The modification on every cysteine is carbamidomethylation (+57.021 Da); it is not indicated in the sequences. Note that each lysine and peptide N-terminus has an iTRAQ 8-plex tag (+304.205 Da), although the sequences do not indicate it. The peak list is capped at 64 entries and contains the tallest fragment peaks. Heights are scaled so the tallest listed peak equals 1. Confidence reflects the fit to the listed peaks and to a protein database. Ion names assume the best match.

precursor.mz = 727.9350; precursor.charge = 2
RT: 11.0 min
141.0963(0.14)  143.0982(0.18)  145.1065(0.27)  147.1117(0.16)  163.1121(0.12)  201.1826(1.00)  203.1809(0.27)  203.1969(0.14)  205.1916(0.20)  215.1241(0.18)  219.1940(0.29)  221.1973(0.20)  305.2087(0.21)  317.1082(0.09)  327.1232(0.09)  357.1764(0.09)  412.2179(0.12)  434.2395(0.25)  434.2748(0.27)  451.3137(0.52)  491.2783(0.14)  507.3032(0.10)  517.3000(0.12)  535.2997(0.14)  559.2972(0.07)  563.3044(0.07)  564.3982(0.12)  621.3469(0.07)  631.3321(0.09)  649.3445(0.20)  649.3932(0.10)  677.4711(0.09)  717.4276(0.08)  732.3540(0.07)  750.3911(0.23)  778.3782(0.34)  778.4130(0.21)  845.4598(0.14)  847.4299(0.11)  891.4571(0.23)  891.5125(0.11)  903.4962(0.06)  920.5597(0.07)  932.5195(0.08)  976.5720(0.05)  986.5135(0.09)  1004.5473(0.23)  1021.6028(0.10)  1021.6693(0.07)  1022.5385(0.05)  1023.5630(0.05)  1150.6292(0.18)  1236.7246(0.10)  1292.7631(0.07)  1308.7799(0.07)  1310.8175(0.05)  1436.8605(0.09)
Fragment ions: cleaved tag (305.2087), int. NEL (357.1764), y1 (451.3137), a2 (507.3032), b2 (535.2997), y2 (564.3982), a3 (621.3469), b3-H2O (631.3321), b3 (649.3445), y3 (677.4711), a4 (750.3911), b4 (778.3782), b5 (891.4571), y5 (920.5597), b6 (1004.5473), y6 (1021.6028)
Sequence: ETNELLK (prob. 0.98)
Calculated monoisotopic mass: 1453.8602 Da
Error: -3.2 ppm
Intensity explained: 31%
Bonds covered: 6 of 6
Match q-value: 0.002
From protein: Syntaxin-12 (Stx12, G3V7P1)
Precursor neutral mass: 1453.855 Da
Order not fixed by the main ion series: none

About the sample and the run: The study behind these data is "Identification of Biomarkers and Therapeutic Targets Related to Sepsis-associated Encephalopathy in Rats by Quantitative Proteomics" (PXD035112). The sample originates from Rattus norvegicus. Digest: trypsin. The peptides were measured on TripleTOF 5600.